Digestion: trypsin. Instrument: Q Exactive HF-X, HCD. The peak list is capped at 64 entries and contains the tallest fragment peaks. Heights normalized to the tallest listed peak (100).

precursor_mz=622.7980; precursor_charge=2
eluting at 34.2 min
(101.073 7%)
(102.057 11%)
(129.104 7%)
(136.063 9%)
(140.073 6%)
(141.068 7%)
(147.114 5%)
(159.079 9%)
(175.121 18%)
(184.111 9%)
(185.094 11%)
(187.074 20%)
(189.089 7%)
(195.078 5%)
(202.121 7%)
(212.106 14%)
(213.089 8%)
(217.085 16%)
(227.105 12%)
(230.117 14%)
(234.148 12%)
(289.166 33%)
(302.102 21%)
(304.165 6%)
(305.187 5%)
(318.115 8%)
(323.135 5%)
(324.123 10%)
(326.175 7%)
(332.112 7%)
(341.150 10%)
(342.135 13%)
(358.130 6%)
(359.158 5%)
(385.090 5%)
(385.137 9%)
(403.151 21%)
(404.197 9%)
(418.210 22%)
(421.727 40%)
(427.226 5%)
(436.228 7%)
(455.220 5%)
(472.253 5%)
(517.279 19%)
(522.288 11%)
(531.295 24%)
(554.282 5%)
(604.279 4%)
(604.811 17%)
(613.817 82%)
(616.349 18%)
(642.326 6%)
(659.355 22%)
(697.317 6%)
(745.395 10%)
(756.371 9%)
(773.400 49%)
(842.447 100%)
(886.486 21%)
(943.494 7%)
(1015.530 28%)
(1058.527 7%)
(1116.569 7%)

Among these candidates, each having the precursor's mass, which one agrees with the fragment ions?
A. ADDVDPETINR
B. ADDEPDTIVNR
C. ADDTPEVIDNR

C, which is ADDTPEVIDNR. The matched b and y ions number 7 for A, 7 for B and 13 for C.

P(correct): 99%
Fragment assignments:
y7+: 842.447
y7++: 421.727
y2+: 289.166
b3+: 302.102
b4+: 403.151
b2+: 187.074
y4+: 517.279
y5+: 616.349
y1+: 175.121
immonium E: 102.057
y6+: 745.395
a2+: 159.079
b4-H2O+: 385.137
y3+: 404.197
y9+: 1058.527
y8+: 943.494
internal DDT: 332.112
internal PEV: 326.175
internal TPEV: 427.226
y8++: 472.253
Apparently also in the isolation window: QTELNQLNER, 2+, precursor 622.82. Ions: b2+ 230.117, y2+ 304.165, b3+ 359.158, y3+ 418.210, y4+ 531.295, y5+ 659.355, y6+ 773.400, y7+ 886.486, y8+ 1015.530